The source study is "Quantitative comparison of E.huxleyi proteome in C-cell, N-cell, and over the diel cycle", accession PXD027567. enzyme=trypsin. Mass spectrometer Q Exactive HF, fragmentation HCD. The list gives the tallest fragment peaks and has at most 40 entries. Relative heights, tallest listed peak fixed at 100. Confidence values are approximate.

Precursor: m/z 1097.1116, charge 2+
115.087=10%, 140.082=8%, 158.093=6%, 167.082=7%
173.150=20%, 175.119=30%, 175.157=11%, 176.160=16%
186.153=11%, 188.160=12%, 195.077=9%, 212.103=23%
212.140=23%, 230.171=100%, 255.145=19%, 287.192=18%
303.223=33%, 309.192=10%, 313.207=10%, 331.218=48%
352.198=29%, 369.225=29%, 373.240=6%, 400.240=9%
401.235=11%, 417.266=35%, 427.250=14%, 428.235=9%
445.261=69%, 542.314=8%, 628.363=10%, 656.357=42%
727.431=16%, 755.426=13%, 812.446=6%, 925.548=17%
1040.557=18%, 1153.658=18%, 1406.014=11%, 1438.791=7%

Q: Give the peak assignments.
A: 175.119 [y1 +R] | 369.225 [y3 +PP] | 1153.658 [y11] | 1438.791 [y14 +GLD] | 331.218 [b1 +(+229.16)-T] | 445.261 [b2 +N] | 542.314 [b3 +P] | 656.357 [b4 +N] | 755.426 [b5 +V] | 812.446 [b6 +G] | 1040.557 [b8 +LD] | 158.093 [y1-NH3] | 255.145 [y2-NH3] | 352.198 [y3-NH3] | 427.250 [b2-H2O] | 428.235 [b2-NH3] | 303.223 [a1] | 417.266 [a2] | 628.363 [a4] | 727.431 [a5] | 212.103 [int. NP] | 230.171 [cleaved tag]

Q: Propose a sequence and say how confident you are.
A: (+229.16)-TNPNVGLDVEALSLATPPR [99%]

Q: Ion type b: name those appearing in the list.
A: b1, b2, b3, b4, b5, b6 and b8.

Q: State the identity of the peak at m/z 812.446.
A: m/z 812.446, ion b6, the first 6 residues (TNPNVG), charge 1+.